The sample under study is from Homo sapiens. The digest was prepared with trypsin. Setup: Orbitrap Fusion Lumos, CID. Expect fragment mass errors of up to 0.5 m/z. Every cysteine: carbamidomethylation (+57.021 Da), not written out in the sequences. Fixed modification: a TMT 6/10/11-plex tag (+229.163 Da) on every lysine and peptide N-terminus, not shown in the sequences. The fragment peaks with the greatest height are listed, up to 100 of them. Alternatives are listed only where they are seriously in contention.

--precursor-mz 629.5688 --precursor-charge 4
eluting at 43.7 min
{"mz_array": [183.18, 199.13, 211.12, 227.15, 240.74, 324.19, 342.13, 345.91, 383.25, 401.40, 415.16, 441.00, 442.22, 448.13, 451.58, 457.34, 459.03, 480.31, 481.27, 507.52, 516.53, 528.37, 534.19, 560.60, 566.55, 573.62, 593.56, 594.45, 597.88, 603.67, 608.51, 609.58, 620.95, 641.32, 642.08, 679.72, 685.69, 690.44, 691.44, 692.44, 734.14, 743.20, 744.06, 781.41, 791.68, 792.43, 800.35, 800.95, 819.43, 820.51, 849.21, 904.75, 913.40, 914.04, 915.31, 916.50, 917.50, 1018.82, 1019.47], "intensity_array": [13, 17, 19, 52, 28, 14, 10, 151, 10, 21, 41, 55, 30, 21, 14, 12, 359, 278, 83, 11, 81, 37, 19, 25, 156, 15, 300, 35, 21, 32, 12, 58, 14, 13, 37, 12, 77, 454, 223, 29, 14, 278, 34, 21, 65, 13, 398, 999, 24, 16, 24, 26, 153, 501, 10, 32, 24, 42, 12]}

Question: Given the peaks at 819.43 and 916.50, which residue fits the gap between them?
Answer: The spacing comes out at 97.07. That corresponds to proline (P), residue mass 97.05.

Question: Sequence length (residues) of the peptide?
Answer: Residues: 21.

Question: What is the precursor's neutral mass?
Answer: Take the m/z, subtract 1.00728, multiply what remains by 4, and you get 2514.246 Da.

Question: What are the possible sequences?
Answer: PFRPASEGNPSDDPEPLPAHR (confident)

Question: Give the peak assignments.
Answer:
ion	m/z
y4	480.31
y4 2+	240.74
y6	690.44
y6 2+	345.91
y7	819.43
y8	916.50
y8 2+	459.03
y9 2+	516.53
b10 2+	642.08
b11 2+	685.69
b12 2+	743.20
b13 2+	800.35
b14 2+	849.21
b15 2+	913.40
b17 2+	1018.82
y5 or b9 2+	593.56
y4 isotope	481.27
y6 isotope	691.44
y7 isotope	820.51
y8 isotope	917.50

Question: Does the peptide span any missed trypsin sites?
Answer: Zero missed sites.

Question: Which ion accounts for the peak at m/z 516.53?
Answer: m/z 516.53: y9 2+, the last 9 residues (DPEPLPAHR), charge 2+.